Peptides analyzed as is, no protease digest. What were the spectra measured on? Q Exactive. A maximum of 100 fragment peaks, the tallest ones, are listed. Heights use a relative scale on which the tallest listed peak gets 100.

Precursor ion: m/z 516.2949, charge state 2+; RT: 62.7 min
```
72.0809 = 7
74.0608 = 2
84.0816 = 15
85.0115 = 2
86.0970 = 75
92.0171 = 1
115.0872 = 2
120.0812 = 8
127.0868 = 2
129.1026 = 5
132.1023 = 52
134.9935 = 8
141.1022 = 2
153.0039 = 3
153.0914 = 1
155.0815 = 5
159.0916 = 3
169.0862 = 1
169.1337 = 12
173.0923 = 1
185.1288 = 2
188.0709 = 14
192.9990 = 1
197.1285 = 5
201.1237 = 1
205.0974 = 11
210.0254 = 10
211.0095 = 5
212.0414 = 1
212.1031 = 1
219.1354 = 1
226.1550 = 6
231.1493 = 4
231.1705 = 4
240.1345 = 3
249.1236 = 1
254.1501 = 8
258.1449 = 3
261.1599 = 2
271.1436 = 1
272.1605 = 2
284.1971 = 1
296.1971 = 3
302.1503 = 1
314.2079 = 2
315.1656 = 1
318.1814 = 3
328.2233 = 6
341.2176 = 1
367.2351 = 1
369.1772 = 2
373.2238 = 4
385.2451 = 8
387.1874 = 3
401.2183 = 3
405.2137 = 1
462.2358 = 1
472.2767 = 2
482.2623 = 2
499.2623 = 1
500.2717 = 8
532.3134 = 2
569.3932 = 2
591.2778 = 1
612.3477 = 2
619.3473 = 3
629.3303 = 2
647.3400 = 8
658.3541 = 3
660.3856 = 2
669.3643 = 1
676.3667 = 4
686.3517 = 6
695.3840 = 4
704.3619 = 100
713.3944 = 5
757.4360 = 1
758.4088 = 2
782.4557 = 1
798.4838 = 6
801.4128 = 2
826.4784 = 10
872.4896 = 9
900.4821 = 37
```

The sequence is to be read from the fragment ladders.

Precursor (2+) at m/z 516.2949: neutral mass 1030.575 Da.

y-ion ladder, read starting at the C-terminus, from H2O plus a proton (19.018):
y1 132.1023: +113.0845 = L/I
y2 231.1705: +99.0682 = V
y3 328.2233: +97.0528 = P
y4 385.2451: +57.0218 = G
y5 532.3134: +147.0683 = F
From the final y ion to the whole peptide (MH+): 499.27 = residues left unassigned

With a proton (1.007) as the starting point, the b ladder from the N-terminus reads:
b2 258.1449: +257.1376 = a gap that fits E + K, or R + T (order open)
b3 387.1874: +129.0425 = E
b4 500.2717: +113.0843 = L/I
b5 647.3400: +147.0683 = F
b6 704.3619: +57.0219 = G
b7 801.4128: +97.0509 = P
b8 900.4821: +99.0693 = V
Whole peptide (MH+, less water) minus the last b ion: 113.09 = L/I

Together the steps give [257.1376]ELFGPVL, with each open stretch written as its mass. L = Leu or Ile.

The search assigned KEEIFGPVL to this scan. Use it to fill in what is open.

257.1376 = KE (calculated 257.138)
The peptide's calculated mass is 1030.570 Da.

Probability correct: 99%
Interpreted peaks:
b6	704.36
imm(L/I)	86.10
y1	132.10
b8	900.48
imm(K-17)	84.08
internal-PV-28	169.13
internal-FG	205.10
a8	872.49
b5	647.34
imm(F)	120.08
b4	500.27
y4	385.25
internal-GPV	254.15
imm(V)	72.08
y3	328.22
b6-18	686.35
internal-GP	155.08
internal-PV	197.13
a6	676.37
y2	231.17
internal-FGPV	401.22
a5	619.35
internal-IFG	318.18
b3	387.19
b2-18	240.13
b2	258.14
y5	532.31
b7	801.41
b5-18	629.33
a4	472.28
b4-18	482.26
b3-18	369.18
internal-GP-28	127.09
internal-IF	261.16
internal-FGP	302.15
y4-18	367.24
b5-18^2+	315.17